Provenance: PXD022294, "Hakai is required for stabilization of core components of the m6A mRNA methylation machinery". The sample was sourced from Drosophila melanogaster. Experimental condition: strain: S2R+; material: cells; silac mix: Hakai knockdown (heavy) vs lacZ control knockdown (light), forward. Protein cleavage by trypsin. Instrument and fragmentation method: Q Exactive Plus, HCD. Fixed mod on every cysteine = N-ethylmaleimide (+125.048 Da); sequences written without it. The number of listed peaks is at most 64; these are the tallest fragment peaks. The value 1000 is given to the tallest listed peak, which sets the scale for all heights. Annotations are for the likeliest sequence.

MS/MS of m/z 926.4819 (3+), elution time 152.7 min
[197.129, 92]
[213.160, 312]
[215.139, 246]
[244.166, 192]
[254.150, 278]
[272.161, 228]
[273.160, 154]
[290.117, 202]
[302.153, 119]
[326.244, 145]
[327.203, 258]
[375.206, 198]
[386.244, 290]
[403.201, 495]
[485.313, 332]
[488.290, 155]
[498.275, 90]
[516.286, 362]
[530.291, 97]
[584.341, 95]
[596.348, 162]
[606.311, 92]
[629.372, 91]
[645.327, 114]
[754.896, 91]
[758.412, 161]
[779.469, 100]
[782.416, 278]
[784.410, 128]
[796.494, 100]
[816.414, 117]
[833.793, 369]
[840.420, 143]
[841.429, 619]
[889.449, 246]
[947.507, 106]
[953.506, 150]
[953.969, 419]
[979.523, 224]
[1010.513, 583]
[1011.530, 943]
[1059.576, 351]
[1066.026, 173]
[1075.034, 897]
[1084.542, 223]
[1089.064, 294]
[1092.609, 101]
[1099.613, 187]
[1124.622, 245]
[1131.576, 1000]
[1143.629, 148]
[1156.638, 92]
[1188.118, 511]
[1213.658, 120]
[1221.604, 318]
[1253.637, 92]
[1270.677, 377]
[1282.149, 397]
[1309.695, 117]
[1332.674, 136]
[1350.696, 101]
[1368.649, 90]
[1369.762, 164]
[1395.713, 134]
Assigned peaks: y5 at 596.348, y7 +ED at 840.420, y8 +I at 953.506, y9 +M at 1084.542, y10 +H at 1221.604, y15(2+) at 889.449, y16(2+) +E at 953.969, y17(2+) +I at 1010.513, y18(2+) +E at 1075.034, y19(2+) +L at 1131.576, y20(2+) +L at 1188.118, y21(2+) +M at 1253.637, y22(2+) +G at 1282.149, y23(2+) +T at 1332.674, b2 +IT at 215.139, b3 +G at 272.161, b4 +M at 403.201, b5 +L at 516.286, b6 +L at 629.372, b7 +E at 758.412, y18-H2O(2+) at 1066.026, b2-H2O at 197.129, b3-H2O at 254.150, b5-H2O at 498.275, a3 at 244.166, a4 at 375.206, a5 at 488.290, TGM internal at 290.117, GML internal at 302.153
Proposed peptide: ITGMLLEIENSELLHMIEDQEALK(+8) - very high, 99%
PTMs: a heavy SILAC label on K24
Bonds covered: 14 of 23
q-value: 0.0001
Precursor neutral mass: 2776.424 Da